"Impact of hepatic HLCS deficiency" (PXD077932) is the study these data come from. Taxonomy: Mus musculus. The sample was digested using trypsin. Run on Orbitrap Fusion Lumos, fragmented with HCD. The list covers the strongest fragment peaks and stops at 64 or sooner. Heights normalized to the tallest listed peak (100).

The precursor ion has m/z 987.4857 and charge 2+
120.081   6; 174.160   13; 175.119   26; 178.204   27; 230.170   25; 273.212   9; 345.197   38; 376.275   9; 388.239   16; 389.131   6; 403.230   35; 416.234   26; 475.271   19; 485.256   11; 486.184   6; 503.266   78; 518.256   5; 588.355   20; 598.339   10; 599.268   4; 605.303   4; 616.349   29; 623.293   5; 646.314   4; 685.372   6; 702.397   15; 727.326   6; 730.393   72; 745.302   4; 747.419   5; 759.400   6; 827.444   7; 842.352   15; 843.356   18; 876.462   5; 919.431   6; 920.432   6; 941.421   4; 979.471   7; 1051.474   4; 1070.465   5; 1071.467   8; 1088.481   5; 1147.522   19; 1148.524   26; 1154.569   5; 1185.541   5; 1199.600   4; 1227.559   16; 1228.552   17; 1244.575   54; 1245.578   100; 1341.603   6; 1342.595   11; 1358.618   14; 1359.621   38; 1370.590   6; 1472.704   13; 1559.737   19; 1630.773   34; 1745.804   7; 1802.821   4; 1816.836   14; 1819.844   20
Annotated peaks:
175.119: y1
403.230: y3
518.256: y4
646.314: y5
759.400: y6
919.431: y7
1147.522: y9
1244.575: y10
1358.618: y11
345.197: b1
416.234: b2
503.266: b3
616.349: b4
730.393: b5
827.444: b6
1227.559: y10-17
1341.603: y11-17
485.256: b3-18
598.339: b4-18
388.239: a2
475.271: a3
588.355: a4
702.397: a5
389.131: int(PMC[Carbamidomethyl])
486.184: int(PPMC[Carbamidomethyl])
599.268: int(PPMC[Carbamidomethyl]L)
727.326: int(PPMC[Carbamidomethyl]LQ)
745.302: int(PMC[Carbamidomethyl]LQD)
230.170: cleaved tag
920.432: y7 iso1
1148.524: y9 iso1
1228.552: y10-17 iso1
Best hit: [TMT6plex]-DASINPPMC[Carbamidomethyl]LQDVER
Posterior probability: 0.99
Lower-ranked matches: none
PTMs: a TMT 6/10/11-plex tag on the N-terminus and carbamidomethylation on C9
Intensity explained: 59%
Cleavages seen: 12 of 14
Protein match: Carboxylesterase 3A (Ces3a, Q63880)
Location: 92-106
Organism: Mus musculus
Neutral mass: 1972.957 Da
Order taken from the database: P7-M8, V13-E14